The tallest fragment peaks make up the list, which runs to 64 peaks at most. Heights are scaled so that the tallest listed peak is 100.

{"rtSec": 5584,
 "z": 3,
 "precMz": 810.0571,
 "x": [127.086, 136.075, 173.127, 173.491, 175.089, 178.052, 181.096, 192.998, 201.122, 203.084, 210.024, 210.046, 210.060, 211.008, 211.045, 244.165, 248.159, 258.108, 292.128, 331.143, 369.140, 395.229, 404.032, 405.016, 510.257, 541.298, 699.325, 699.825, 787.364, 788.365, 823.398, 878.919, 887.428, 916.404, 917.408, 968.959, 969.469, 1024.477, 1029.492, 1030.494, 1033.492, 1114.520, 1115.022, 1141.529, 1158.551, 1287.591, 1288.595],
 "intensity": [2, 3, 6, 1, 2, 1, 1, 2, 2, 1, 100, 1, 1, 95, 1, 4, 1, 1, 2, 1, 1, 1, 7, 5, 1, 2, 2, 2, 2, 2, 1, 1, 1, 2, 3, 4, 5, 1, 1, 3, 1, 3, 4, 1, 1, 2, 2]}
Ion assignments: {"y2 +PK": 244.165, "y5 +PAE": 541.298, "y14++": 823.398, "y15++ +Q": 887.428, "y16++ +Y": 968.959, "y18++ +YQ": 1114.520, "b2 +TV": 201.122, "b19++": 1141.529, "y15-NH3++": 878.919, "y17-NH3++": 1024.477, "a2": 173.127, "imm Y": 136.075, "y16++ iso1": 969.469, "y18++ iso1": 1115.022}
Match: TVYQYQC[+57.0215]TTWKGEELPAEPK [0.90]
Modifications: carbamidomethylation on C7 | Calculated monoisotopic mass: 2427.1417 Da | Precursor mass error: +3.2 ppm | Neutral mass: 2427.149 Da

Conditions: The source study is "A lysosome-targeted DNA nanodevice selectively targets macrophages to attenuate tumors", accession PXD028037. Biological source: Mus musculus. Proteolysis: trypsin. The peptide ions were fragmented by HCD; the mass spectrometer was Orbitrap Fusion Lumos.